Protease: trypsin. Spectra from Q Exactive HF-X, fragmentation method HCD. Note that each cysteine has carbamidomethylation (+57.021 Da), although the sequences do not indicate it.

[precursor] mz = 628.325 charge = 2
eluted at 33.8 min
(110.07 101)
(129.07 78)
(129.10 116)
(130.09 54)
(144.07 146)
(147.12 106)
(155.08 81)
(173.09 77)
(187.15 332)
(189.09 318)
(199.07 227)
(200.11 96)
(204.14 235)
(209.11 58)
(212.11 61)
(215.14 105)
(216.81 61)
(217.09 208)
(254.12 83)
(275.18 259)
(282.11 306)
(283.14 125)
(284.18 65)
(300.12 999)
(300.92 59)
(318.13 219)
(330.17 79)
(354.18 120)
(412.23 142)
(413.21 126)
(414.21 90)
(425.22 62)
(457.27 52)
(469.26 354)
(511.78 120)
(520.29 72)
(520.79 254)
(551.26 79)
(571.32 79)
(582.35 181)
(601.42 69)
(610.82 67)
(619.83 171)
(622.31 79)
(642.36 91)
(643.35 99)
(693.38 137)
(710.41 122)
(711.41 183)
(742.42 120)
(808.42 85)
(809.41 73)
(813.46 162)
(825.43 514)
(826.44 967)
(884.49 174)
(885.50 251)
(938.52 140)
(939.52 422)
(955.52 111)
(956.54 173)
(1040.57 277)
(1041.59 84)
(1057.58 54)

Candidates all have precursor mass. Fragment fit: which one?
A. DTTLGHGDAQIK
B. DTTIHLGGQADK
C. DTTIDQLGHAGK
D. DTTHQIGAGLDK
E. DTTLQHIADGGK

Result: C, DTTIDQLGHAGK.

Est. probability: 99%
What each peak is:
110.07,imm. H
129.10,y(1)-H2O
130.09,y(1)-NH3
147.12,y(1)
189.09,a(2)
199.07,b(2)-H2O
204.14,y(2)
217.09,b(2)
275.18,y(3)
300.12,b(3)-H2O
318.13,b(3)
330.17,internal-TID
412.23,y(4)
414.21,internal-DQLG
469.26,y(5)
520.29,y(10)++
582.35,y(6)
693.38,y(7)-NH3
710.41,y(7)
825.43,y(8)
938.52,y(9)